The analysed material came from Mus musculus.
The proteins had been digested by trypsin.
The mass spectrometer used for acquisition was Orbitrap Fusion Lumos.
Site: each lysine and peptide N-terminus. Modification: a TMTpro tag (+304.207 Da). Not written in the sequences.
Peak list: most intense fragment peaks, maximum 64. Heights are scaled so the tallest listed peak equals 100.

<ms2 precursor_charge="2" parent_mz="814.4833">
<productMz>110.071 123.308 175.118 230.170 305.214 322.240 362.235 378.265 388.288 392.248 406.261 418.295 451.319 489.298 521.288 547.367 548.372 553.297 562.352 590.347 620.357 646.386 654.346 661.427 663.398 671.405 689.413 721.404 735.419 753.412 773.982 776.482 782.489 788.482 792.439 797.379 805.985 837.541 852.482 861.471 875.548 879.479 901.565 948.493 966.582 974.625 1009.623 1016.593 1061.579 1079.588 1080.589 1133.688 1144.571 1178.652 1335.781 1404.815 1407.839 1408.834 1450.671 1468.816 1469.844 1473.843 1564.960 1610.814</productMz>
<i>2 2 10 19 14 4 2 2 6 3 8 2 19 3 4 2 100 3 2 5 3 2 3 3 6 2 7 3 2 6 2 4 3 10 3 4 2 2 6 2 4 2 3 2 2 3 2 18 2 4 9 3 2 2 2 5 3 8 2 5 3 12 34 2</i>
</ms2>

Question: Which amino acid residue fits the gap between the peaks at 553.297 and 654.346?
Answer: For a gap of 101.049, the match is threonine (T), with residue mass 101.048.

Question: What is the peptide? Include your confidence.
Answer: TM[+15.9949]TVVLDPK
P(correct): 99%
Alternative assignments: n/a

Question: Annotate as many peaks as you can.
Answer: 451.319: y1, 548.372: y2, 663.398: y3, 776.482: y4, 875.548: y5, 974.625: y6, 406.261: b1, 553.297: b2, 654.346: b3, 753.412: b4, 852.482: b5, 1080.589: b7, 489.298: b2-CH4SO, 590.347: b3-CH4SO, 689.413: b4-CH4SO, 788.482: b5-CH4SO, 901.565: b6-CH4SO, 1016.593: b7-CH4SO, 378.265: a1, 305.214: cleaved tag

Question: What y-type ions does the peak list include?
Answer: y1, y2, y3, y4, y5 and y6.

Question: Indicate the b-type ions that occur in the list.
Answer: b1, b2, b3, b4, b5 and b7.

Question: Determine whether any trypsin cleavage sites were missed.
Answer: Count: 0.